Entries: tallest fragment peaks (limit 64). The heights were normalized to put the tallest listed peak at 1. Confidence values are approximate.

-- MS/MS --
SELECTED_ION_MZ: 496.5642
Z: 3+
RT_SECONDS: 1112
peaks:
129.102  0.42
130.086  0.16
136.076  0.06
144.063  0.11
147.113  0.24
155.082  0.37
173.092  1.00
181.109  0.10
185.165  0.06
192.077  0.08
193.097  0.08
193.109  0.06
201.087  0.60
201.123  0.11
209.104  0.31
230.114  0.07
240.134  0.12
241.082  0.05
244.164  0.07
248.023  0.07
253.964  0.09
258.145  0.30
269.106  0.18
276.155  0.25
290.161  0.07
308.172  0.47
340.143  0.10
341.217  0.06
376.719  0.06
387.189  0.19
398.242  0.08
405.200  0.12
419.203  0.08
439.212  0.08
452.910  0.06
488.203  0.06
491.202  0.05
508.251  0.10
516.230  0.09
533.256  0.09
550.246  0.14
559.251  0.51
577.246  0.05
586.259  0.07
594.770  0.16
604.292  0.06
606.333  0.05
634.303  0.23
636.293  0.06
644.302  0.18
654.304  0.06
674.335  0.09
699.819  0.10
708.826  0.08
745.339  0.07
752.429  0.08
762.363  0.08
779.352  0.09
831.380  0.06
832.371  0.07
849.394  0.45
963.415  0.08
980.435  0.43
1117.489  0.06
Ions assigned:
147.113: y(1)+ +K
276.155: y(2)+ +E
405.200: y(3)+ +E
533.256: y(4)+ +Q
634.303: y(5)+ +T
762.363: y(6)+ +Q
849.394: y(7)+ +S
980.435: y(8)+ +M
1117.489: y(9)+ +H
559.251: y(9)++
594.770: y(10)++ +A
644.302: y(11)++ +V
708.826: y(12)++ +E
201.087: b(2)+ +AE
508.251: b(5)+ +VAH
129.102: y(1)-H2O+
130.086: y(1)-NH3+
258.145: y(2)-H2O+
387.189: y(3)-H2O+
516.230: y(4)-NH3+
745.339: y(6)-NH3+
831.380: y(7)-H2O+
832.371: y(7)-NH3+
963.415: y(8)-NH3+
550.246: y(9)-H2O++
586.259: y(10)-NH3++
699.819: y(12)-H2O++
173.092: a(2)+
181.109: internal-AH-CO
209.104: internal-AH
230.114: internal-QT
269.106: internal-HM
308.172: internal-VAH
340.143: internal-AHM
439.212: internal-VAHM
Ranked matches:
1) AEVAHMSQTQEEK: confident, 99%
Formula: C60H98N18O24S; Calculated mass: 1486.6722 Da; Mass error: -1.0 ppm; Explained intensity: 76%; Backbone bonds with an ion: 12 of 12; Protein: Phakinin (BFSP2, Q13515); Protein positions: 300-312; Organism: Homo sapiens; Order taken from the database: none

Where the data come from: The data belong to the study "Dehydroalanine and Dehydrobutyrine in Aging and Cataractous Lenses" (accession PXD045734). Sample: Homo sapiens. Conditions of this sample: material: lens fiber cells; extract: urea-insoluble fraction. The digest was prepared with trypsin. Instrument = Q Exactive; fragmentation = HCD.